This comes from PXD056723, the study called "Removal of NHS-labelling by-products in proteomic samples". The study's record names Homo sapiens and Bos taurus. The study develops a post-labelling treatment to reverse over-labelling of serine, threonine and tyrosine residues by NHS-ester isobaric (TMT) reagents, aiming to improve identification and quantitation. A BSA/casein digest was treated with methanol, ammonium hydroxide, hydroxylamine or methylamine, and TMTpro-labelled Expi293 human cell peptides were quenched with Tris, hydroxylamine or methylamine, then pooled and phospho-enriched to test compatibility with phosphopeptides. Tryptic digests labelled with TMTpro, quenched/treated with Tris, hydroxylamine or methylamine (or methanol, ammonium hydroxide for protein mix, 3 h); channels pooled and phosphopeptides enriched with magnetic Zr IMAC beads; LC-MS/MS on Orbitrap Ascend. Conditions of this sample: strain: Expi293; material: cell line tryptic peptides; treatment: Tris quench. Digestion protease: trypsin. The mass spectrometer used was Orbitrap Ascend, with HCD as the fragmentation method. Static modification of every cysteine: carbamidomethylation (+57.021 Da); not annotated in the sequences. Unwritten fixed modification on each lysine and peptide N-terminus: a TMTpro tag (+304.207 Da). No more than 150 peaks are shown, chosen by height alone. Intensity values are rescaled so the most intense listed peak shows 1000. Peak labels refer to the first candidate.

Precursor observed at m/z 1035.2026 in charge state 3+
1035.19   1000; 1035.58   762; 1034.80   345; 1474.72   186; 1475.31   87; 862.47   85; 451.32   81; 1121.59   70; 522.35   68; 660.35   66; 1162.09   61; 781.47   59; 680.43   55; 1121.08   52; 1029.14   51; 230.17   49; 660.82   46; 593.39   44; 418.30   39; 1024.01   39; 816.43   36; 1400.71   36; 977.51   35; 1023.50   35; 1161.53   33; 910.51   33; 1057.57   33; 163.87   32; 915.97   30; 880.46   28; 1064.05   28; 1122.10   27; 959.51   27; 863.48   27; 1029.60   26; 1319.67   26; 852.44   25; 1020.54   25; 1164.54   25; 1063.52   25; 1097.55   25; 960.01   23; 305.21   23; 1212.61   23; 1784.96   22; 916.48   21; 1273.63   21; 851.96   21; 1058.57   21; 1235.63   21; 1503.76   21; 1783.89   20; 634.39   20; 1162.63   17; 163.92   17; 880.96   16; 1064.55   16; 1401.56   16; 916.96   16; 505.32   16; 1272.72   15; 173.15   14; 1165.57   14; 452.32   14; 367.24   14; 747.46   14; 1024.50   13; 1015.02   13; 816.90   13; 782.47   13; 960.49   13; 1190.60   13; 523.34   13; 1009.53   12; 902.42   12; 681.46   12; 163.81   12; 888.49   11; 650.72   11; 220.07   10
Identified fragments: 305.21 intact tag; 418.30 b1; 451.32 y1; 452.32 y1 M+1; 522.35 y2; 593.39 y3; 660.35 b9(2+); 680.43 y4; 747.46 b4; 781.47 y5; 782.47 y5 M+1; 816.43 b12(2+); 851.96 b13(2+); 862.47 b5; 863.48 b5 M+1; 880.46 b14(2+); 880.96 b14(2+) M+1; 910.51 y6; 915.97 b15(2+); 959.51 b16(2+); 960.01 b16(2+) M+1; 977.51 b6; 1015.02 b17-NH3(2+); 1023.50 b17(2+); 1024.01 b17(2+) M+1; 1057.57 y7; 1058.57 y7 M+1; 1121.08 y19(2+); 1319.67 b9; 1400.71 y11; 1503.76 b11
Interpretation: LSELDDRADALQAGASQFETSAAK via the M+1 peak 80%; LSELDDRADALQAGASQ[+0.9840]FETSAAK 10%